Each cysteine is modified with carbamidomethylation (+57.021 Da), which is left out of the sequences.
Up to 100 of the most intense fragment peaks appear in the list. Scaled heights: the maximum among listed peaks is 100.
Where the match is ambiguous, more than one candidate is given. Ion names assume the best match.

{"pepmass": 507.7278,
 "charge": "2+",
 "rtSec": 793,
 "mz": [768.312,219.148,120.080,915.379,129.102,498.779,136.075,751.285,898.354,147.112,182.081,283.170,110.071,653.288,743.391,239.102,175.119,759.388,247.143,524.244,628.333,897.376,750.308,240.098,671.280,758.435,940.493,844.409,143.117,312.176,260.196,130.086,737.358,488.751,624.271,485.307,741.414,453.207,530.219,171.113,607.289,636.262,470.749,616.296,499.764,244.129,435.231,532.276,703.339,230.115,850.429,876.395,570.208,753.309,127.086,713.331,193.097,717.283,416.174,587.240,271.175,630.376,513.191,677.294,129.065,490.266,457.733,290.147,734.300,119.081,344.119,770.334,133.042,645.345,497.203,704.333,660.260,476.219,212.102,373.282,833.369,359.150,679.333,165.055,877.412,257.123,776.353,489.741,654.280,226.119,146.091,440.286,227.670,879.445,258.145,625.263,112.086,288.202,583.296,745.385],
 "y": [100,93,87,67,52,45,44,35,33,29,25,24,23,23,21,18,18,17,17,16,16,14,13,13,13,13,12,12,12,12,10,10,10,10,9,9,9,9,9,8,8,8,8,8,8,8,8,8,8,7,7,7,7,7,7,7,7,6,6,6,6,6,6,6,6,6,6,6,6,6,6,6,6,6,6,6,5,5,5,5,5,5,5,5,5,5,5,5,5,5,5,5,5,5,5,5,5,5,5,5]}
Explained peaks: y1 (182.081) | y2 (239.102) | y6 (653.288) | y7 (768.312) | y8 (915.379) | b2 (247.143) | b4 (490.266) | b7 (776.353) | b8 (833.369) | y6-NH3 (636.262) | y7-H2O (750.308) | y7-NH3 (751.285) | y8-H2O (897.376) | y8-NH3 (898.354) | a2 (219.148) | DK internal (244.129) | DGNG internal (344.119) | DKDG internal (416.174) | imm F (120.080) | imm Y (136.075)
Assignment: VFDKDGNGY, high
Modified residues: none; Calculated mass: 1013.4454 Da; Precursor error: -4.3 ppm; Matched intensity: 45%; Protein: Calmodulin-1 (CALM1, P0DP23); Location: 92-100; Protein's organism: Homo sapiens; Cleavage: one end was not made by the enzyme; Residues the ladder does not order: D5-N7

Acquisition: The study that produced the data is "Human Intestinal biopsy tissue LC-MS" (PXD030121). The origin of the sample is Homo sapiens. Sample details: material: colon biopsy tissue; clinical group: severe ulcerative colitis; treatment: none (no infliximab history). The digestion used trypsin. Tandem mass spectra were obtained on Orbitrap Exploris 480 by means of HCD fragmentation.